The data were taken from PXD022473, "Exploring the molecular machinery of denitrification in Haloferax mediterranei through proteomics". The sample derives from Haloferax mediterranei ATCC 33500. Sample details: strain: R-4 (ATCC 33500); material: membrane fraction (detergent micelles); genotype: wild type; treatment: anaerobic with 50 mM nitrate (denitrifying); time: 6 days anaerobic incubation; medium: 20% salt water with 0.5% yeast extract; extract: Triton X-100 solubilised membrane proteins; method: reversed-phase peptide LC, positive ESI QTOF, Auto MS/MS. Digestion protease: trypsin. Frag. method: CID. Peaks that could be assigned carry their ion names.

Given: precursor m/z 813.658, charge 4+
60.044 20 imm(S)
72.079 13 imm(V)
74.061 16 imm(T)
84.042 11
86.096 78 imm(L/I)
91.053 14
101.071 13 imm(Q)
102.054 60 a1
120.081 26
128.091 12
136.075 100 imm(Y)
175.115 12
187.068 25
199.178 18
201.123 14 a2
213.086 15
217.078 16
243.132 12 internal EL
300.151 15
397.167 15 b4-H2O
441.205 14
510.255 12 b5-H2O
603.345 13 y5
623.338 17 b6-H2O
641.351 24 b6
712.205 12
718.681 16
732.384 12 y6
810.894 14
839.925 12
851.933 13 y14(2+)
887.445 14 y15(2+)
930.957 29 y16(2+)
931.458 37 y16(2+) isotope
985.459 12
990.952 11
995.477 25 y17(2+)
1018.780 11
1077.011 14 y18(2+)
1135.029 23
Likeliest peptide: EVGELLIETDYESAQEDLEEKVESLEVR
Confidence: good
PTMs: none
Formula: C139H223N33O56
Explained intensity: 66%
Bond coverage: 8 of 27
Protein: Prefoldin subunit beta (pfdB, I3R287)
Position in protein: 59-86
Measured neutral mass: 3250.603 Da
Stretches of unproven order: E1-L6, I7-D10, Q15-V22, S24-R28